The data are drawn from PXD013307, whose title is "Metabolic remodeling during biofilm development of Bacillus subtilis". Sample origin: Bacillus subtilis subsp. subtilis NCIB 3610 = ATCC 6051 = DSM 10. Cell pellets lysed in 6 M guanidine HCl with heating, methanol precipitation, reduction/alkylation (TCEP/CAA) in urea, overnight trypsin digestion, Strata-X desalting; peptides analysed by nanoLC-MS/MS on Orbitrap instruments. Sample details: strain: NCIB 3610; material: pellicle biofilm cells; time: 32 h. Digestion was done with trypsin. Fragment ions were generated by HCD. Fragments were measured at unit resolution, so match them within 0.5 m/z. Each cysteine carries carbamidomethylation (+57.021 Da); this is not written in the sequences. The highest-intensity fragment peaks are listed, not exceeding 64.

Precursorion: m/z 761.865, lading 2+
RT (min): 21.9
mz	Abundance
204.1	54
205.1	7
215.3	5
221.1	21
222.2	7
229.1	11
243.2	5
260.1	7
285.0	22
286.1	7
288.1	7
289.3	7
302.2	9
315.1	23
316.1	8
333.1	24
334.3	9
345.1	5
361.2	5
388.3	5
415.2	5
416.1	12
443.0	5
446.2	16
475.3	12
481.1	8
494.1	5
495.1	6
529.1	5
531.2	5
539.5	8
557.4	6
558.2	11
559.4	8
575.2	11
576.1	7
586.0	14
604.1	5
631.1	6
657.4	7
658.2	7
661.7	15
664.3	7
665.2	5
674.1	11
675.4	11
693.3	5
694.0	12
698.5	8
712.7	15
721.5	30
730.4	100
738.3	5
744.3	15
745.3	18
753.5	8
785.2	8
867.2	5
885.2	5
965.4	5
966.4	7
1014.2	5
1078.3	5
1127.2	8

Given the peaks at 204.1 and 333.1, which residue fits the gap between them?
Delta = 129.0; match: glutamate (E) (residue mass 129.0).

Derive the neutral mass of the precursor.
1521.715 Da, obtained as 2 × (m/z − 1.00728).

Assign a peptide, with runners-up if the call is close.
{"HM(+15.99)GTDYKVEIEGK": 0.99}

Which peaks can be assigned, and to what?
m/z 204.1: y2+
m/z 285.0: b2+
m/z 315.1: y3-H2O+
m/z 333.1: y3+
m/z 415.2: a4+
m/z 443.0: b4+
m/z 446.2: y4+
m/z 558.2: b5+
m/z 575.2: y5+
m/z 657.4: y6-NH3+
m/z 674.1: y6+
m/z 721.5: b6+
m/z 965.4: y8+